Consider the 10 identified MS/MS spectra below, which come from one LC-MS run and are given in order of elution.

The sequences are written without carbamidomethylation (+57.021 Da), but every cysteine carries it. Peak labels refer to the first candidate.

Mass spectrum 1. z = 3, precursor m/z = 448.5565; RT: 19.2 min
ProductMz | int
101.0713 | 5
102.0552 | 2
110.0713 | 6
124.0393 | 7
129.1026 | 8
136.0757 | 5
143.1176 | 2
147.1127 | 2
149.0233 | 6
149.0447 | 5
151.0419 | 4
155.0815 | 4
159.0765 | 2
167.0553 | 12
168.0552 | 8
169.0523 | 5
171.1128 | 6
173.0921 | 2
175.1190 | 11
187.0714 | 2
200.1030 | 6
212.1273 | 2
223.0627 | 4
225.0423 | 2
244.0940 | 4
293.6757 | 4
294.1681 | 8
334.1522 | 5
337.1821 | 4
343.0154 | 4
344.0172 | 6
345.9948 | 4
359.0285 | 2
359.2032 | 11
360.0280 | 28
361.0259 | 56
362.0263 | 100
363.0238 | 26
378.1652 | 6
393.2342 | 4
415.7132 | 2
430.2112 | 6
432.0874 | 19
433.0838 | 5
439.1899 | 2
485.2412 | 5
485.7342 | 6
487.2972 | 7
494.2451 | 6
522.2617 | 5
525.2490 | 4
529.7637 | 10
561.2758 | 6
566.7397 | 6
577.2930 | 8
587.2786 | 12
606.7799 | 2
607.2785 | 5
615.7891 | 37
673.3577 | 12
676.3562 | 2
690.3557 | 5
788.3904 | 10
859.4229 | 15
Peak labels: y1 +R at 175.1190, y3 +PS at 359.2032, y4 +K at 487.2972, y6 +GE at 673.3577, y6++ at 337.1821, y7 +D at 788.3904, y8 +A at 859.4229, y8++ at 430.2112, y9++ +Q at 494.2451, y10++ +A at 529.7637, y11++ +D at 587.2786, y12++ +G at 615.7891, b2 +IG at 171.1128, b5 +DAQ at 485.2412, y9-NH3++ at 485.7342, y12-H2O++ at 606.7799, y12-NH3++ at 607.2785, a2 at 143.1176, int. GDA at 244.0940, Imm-Q at 101.0713, Imm-E at 102.0552
Leading candidate: IGDAQADGEKPSR (near certain)
Calculated monoisotopic mass: 1342.6477 Da; Precursor error: -0.0 ppm; Explained intensity: 30%; Protein: TPR domain-containing protein (BN1205_079020, B6KAM8); Neutral mass: 1342.648 Da; Stretches of unproven order: G8-E9, P11-S12

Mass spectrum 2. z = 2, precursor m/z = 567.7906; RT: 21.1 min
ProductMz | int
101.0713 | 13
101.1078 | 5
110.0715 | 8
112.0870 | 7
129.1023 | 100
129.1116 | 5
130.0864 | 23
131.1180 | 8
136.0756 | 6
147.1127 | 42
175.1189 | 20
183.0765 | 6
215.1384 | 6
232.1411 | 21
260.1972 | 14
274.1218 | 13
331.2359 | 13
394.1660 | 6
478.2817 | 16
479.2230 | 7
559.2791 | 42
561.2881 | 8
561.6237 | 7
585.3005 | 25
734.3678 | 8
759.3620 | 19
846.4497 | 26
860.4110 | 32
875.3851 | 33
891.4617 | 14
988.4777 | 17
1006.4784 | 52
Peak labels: y1 +K at 147.1127, y2 +L at 260.1972, y3 +A at 331.2359, y7 at 846.4497, y8 +C at 1006.4784, b7 at 875.3851, b8 +L at 988.4777, y1-H2O at 129.1023, y1-NH3 at 130.0864, b6-NH3++ at 394.1660, a1 at 101.1078, precursor-NH3++ at 559.2791, int. CL at 274.1218, Imm-Q at 101.0713
Leading candidate: KCNCLQALK (near certain)
Calculated monoisotopic mass: 1133.5685 Da; Precursor error: -1.7 ppm; Explained intensity: 64%; Neutral mass: 1133.567 Da; Stretches of unproven order: N3-Q6

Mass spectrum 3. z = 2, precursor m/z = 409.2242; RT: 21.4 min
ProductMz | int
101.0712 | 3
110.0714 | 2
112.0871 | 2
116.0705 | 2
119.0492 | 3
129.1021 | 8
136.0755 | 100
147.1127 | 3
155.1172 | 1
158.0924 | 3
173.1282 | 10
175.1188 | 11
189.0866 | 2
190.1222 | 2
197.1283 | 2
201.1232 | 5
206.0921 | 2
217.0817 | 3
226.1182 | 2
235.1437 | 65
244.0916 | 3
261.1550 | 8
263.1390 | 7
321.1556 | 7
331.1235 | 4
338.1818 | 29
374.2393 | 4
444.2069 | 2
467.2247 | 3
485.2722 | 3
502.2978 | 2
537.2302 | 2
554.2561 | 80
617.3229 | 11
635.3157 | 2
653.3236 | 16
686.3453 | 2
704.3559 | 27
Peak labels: y1 +K at 147.1127, y2 +N at 261.1550, y3 +L at 374.2393, y4 +Q at 502.2978, y5 +D at 617.3229, y6 +S at 704.3559, b2 +LS at 201.1232, b4 +DQ at 444.2069, y1-H2O at 129.1021, y4-NH3 at 485.2722, y6-H2O at 686.3453, b6-H2O at 653.3236, a2 at 173.1282, int. SDQ at 331.1235, Imm-Q at 101.0712
Leading candidate: LSDQLNK (near certain)
Calculated monoisotopic mass: 816.4341 Da; Precursor error: -0.3 ppm; Explained intensity: 24%; Protein: Eukaryotic translation initiation factor 3 subunit 5, putative (BN1205_068970, B9PN38); Neutral mass: 816.434 Da; Stretches of unproven order: none

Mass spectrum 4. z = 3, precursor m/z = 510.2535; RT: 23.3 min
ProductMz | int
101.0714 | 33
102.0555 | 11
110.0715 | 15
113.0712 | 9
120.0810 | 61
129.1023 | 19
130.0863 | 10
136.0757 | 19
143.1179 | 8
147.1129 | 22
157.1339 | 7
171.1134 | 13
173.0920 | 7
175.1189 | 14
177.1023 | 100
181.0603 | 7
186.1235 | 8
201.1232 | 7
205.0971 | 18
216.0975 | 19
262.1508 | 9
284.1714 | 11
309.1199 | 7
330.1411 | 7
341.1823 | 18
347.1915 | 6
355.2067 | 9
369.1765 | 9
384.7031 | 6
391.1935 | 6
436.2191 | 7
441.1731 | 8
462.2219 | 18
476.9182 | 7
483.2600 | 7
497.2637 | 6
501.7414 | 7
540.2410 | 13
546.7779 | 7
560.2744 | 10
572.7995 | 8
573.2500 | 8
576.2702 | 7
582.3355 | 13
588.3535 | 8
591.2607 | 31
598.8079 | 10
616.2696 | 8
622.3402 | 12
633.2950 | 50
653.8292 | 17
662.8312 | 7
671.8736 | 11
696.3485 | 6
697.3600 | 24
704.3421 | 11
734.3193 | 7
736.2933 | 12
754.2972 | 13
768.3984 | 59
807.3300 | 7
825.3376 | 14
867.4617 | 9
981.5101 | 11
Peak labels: y1 +K at 147.1129, y2 +H at 284.1714, y3 +A at 355.2067, y4 +Q at 483.2600, y5 +V at 582.3355, y6 +D at 697.3600, y7 +A at 768.3984, y7++ at 384.7031, y8 +V at 867.4617, y9 +N at 981.5101, y11++ +SQ at 598.8079, y12++ +Q at 662.8312, b2 +GF at 205.0971, y1-H2O at 129.1023, y1-NH3 at 130.0863, y10-NH3++ at 546.7779, y12-H2O++ at 653.8292, a2 at 177.1023, int. VA-CO at 143.1179, int. VA at 171.1134, int. QS at 216.0975, int. SQN at 330.1411, Imm-Q at 101.0714, Imm-H at 110.0715, Imm-F at 120.0810
Leading candidate: GFQSQNVADVQAHK (near certain)
Calculated monoisotopic mass: 1527.7430 Da; Precursor error: -2.8 ppm; Explained intensity: 54%; Protein: NOL1/NOP2/sun family domain-containing protein (BN1205_082290, B9PTZ1); Neutral mass: 1527.739 Da; Stretches of unproven order: G1-F2, S4-Q5

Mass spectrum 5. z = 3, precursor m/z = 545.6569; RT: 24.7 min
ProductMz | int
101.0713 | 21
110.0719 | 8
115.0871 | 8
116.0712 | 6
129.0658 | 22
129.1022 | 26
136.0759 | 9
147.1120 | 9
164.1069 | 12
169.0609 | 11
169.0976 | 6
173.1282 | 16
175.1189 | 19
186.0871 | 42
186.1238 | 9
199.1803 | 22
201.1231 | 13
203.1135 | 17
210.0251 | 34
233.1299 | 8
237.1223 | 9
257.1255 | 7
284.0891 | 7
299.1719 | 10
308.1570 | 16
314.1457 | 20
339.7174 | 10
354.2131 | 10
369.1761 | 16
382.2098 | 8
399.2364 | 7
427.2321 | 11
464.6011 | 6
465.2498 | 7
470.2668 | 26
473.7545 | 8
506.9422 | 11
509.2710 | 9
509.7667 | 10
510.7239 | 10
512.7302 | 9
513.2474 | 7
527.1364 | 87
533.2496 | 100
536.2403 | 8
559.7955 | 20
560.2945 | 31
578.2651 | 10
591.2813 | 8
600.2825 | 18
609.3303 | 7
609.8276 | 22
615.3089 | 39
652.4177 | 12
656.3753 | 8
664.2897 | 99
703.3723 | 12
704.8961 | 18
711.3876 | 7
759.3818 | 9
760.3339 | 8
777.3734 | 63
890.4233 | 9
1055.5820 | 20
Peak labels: y1 +K at 147.1120, y6 at 703.3723, y10 at 1055.5820, y13++ +AGK at 656.3753, y14++ +P at 704.8961, y14+++ at 470.2668, y1-H2O at 129.1022, y2-NH3 at 201.1231, a2 at 199.1803, Imm-Q at 101.0713
Leading candidate: LLPAGKPAALTQQQAK (very likely)
Calculated monoisotopic mass: 1633.9515 Da; Precursor error: -1.6 ppm; Explained intensity: 15%; Protein: Uncharacterized protein (BN1205_065870, V4ZFF2); Neutral mass: 1633.949 Da; Stretches of unproven order: A4-K6, P7-L10, T11-A15
Probable co-eluting peptide: GAGQIMPTCR [z=2] - b2 at 129.0658, y1 at 175.1189, b3 at 186.0871, b4 at 314.1457, b5 at 427.2321, y4 at 533.2496, y5 at 664.2897, y6 at 777.3734

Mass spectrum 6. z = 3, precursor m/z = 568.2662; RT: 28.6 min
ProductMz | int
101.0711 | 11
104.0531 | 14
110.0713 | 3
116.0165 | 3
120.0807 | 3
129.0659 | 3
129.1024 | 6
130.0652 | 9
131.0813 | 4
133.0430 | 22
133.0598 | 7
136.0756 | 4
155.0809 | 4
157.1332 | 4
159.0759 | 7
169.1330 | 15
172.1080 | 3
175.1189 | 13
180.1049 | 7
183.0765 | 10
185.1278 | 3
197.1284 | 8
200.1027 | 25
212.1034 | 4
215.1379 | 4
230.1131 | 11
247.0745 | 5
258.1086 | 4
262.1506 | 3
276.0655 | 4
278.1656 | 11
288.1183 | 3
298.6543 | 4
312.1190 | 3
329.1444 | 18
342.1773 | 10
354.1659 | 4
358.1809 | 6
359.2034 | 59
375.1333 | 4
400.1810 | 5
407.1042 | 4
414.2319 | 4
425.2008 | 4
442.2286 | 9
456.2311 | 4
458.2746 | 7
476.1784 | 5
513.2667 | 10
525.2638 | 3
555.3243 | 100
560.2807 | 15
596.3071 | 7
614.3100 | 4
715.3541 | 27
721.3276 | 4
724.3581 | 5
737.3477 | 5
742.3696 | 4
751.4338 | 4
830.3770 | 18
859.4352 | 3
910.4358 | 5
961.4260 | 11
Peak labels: y1 +R at 175.1189, y2 +S at 262.1506, y3 +P at 359.2034, y3++ at 180.1049, y4 +V at 458.2746, y5 +P at 555.3243, y5++ at 278.1656, y6 +C at 715.3541, y6++ at 358.1809, y7 +D at 830.3770, y8 +M at 961.4260, b2 +AQ at 200.1027, b3 +E at 329.1444, b4 +L at 442.2286, b5 +A at 513.2667, b6 +T at 614.3100, b7 +Q at 742.3696, y3-NH3 at 342.1773, b2-NH3 at 183.0765, b3-NH3 at 312.1190, b4-NH3 at 425.2008, b6-H2O at 596.3071, b7-H2O at 724.3581, a2 at 172.1080, a4 at 414.2319, int. LA-CO at 157.1332, int. PV-CO at 169.1330, int. LA at 185.1278, int. PV at 197.1284, int. TQ-H2O at 212.1034, int. TQ at 230.1131, int. MD at 247.0745, int. QE at 258.1086, int. DC at 276.0655, int. QMD at 375.1333, int. MDC at 407.1042, int. TQMD at 476.1784, Imm-Q at 101.0711, Imm-M at 104.0531, Imm-C(cam) at 133.0430
Leading candidate: AQELATQMDCPVPSR (near certain)
Calculated monoisotopic mass: 1701.7814 Da; Precursor error: -2.7 ppm; Explained intensity: 81%; Protein: Alveolin domain containing intermediate filament IMC7 (BN1205_052950, B9PYT6); Neutral mass: 1701.777 Da; Stretches of unproven order: A1-Q2

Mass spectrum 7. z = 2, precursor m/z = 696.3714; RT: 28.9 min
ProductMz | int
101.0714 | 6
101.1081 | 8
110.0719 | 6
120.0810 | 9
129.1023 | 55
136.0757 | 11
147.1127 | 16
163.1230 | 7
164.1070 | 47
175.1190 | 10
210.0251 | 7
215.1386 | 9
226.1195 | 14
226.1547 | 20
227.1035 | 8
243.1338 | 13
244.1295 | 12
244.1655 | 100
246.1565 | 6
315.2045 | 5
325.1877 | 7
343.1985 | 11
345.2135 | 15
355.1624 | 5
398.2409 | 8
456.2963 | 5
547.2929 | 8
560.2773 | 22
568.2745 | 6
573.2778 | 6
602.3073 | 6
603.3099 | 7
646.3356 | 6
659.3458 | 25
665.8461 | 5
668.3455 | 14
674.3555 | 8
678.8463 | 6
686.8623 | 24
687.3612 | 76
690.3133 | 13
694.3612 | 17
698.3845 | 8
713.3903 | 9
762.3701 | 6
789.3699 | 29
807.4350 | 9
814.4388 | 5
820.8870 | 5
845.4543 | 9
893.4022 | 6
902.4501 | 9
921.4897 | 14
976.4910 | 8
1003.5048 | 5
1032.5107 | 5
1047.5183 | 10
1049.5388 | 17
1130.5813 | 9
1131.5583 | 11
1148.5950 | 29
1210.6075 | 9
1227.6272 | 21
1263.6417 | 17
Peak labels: y1 +K at 147.1127, y2 +P at 244.1655, y3 +T at 345.2135, y5 +MA at 547.2929, y6 +F at 694.3612, y7 +I at 807.4350, y8 +N at 921.4897, y9 +Q at 1049.5388, y11 +DV at 1263.6417, b2 +KD at 244.1295, b3 +V at 343.1985, b6 +QNI at 698.3845, b7 +F at 845.4543, b8 +M at 976.4910, b9 +A at 1047.5183, y1-H2O at 129.1023, y2-H2O at 226.1547, y4-H2O at 398.2409, y9-NH3 at 1032.5107, b2-H2O at 226.1195, b2-NH3 at 227.1035, b3-H2O at 325.1877, b5-NH3 at 568.2745, b10-H2O at 1130.5813, b10-NH3 at 1131.5583, b11-H2O at 1227.6272, a1 at 101.1081, a3 at 315.2045, precursor-H2O++ at 687.3612, Imm-Q at 101.0714, Imm-F at 120.0810
Leading candidate: KDVQNIFMATPK (near certain)
Calculated monoisotopic mass: 1390.7279 Da; Precursor error: +0.3 ppm; Explained intensity: 59%; Protein: RNA helicase (BN1205_037430, B9Q0C6); Neutral mass: 1390.728 Da; Stretches of unproven order: none

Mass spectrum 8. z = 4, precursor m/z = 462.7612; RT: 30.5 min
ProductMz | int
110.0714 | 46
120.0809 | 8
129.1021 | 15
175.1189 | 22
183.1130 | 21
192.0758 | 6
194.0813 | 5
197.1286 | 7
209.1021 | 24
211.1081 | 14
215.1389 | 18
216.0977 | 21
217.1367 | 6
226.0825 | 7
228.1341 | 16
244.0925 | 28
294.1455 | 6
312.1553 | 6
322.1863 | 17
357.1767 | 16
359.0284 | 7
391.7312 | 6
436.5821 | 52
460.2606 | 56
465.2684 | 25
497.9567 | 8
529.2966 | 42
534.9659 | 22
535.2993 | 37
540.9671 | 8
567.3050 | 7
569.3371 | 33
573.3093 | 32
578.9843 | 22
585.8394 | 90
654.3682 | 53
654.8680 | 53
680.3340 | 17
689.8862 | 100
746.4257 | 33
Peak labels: y1 +R at 175.1189, y5 at 569.3371, y7++ +GR at 391.7312, y8++ +F at 465.2684, y9++ +Q at 529.2966, y10++ +I at 585.8394, y11++ +H at 654.3682, y11+++ at 436.5821, y12++ +A at 689.8862, y13++ +I at 746.4257, y13+++ at 497.9567, y14+++ +E at 540.9671, y15+++ +N at 578.9843, b2 +LN at 228.1341, b3 +E at 357.1767, b2-NH3 at 211.1081, int. AH at 209.1021, int. NE-CO at 216.0977, int. NE-H2O at 226.0825, int. NE at 244.0925, int. IAH at 322.1863, Imm-H at 110.0714, Imm-F at 120.0809, y11++ isotope at 654.8680
Leading candidate: LNEIAHIQFGRPPSLR (near certain)
Calculated monoisotopic mass: 1847.0166 Da; Precursor error: -0.5 ppm; Explained intensity: 73%; Protein: Uncharacterized protein (BN1205_080810, A0A125YTG1); Neutral mass: 1847.016 Da; Stretches of unproven order: G10-R11, P12-L15

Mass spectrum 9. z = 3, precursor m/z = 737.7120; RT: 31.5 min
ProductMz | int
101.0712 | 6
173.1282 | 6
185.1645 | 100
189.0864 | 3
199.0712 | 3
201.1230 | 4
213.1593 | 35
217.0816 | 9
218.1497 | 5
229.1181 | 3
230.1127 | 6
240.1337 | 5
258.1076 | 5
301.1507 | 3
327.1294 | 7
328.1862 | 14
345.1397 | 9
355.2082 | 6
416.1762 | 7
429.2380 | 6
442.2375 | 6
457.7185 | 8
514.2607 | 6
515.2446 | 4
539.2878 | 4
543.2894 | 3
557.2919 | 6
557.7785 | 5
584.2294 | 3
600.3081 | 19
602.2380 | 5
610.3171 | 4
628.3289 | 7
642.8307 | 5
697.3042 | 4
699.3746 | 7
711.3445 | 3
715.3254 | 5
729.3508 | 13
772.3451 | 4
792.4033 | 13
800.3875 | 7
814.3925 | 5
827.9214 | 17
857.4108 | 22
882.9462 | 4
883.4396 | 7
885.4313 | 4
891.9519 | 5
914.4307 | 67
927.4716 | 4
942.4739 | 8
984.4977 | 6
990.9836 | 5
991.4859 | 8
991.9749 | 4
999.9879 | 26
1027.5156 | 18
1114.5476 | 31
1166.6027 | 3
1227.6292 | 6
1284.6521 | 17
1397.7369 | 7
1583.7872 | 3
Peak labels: y2 +AK at 218.1497, y3 +H at 355.2082, y4 +S at 442.2375, y5 +T at 543.2894, y6 +G at 600.3081, y7 +E at 729.3508, y8 +A at 800.3875, y9 +G at 857.4108, y10 +G at 914.4307, y10++ at 457.7185, y11 +L at 1027.5156, y11++ at 514.2607, y12 +S at 1114.5476, y12++ at 557.7785, y13 +L at 1227.6292, y14 +G at 1284.6521, y14++ at 642.8307, y15 +L at 1397.7369, y15++ at 699.3746, y17 +GE at 1583.7872, y17++ at 792.4033, y18++ +A at 827.9214, y19++ +Q at 891.9519, y20++ +T at 942.4739, y21++ +D at 999.9879, b2 +VI at 213.1593, b3 +D at 328.1862, b4 +T at 429.2380, b5 +Q at 557.2919, b6 +A at 628.3289, b8 +GE at 814.3925, b9 +L at 927.4716, b10 +G at 984.4977, y2-NH3 at 201.1230, y7-H2O at 711.3445, y19-H2O++ at 882.9462, y19-NH3++ at 883.4396, y21-H2O++ at 990.9836, b6-H2O at 610.3171, b12-H2O at 1166.6027, a2 at 185.1645, int. TS at 189.0864, int. DT-H2O at 199.0712, int. DT at 217.0816, int. ID at 229.1181, int. TQ at 230.1127, int. AGE at 258.1076, int. TQA at 301.1507, int. DTQ-H2O at 327.1294, int. DTQ at 345.1397, int. DTQA at 416.1762, Imm-Q at 101.0712, y21-H2O++ isotope at 991.4859
Leading candidate: VIDTQAGELGLSLGGAEGTSHAK (near certain)
Calculated monoisotopic mass: 2210.1179 Da; Precursor error: -1.7 ppm; Explained intensity: 93%; Protein: Uncharacterized protein (BN1205_038970, B9PXV0); Neutral mass: 2210.114 Da; Stretches of unproven order: V1-I2, G7-E8, A22-K23

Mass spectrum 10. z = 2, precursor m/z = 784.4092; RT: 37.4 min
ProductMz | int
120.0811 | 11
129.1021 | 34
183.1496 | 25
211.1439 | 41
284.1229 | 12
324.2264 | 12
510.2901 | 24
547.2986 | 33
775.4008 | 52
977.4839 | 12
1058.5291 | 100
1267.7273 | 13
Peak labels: y5 at 547.2986, y7 +LD at 775.4008, y10 +PAD at 1058.5291, b3 +GEP at 284.1229, b5 +LL at 510.2901, int. PL-CO at 183.1496, int. PL at 211.1439, int. PLL at 324.2264, Imm-F at 120.0811
Leading candidate: GEPLLPADLDGPAFR (very likely)
Calculated monoisotopic mass: 1566.8042 Da; Precursor error: -0.2 ppm; Explained intensity: 84%; Neutral mass: 1566.804 Da; Stretches of unproven order: G1-P3, P6-D8, L9-D10, G11-R15

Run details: The sample was prepared from Toxoplasma gondii RH. Sample conditions: strain: RH Δku80 TATi; material: tachyzoites; treatment: biotin; dose: 150 µM; time: 24 h; medium: ED1 medium in human foreskin fibroblasts; extract: streptavidin pulldown. Protein digestion was performed with trypsin. The experiment used Q Exactive as its mass spectrometer.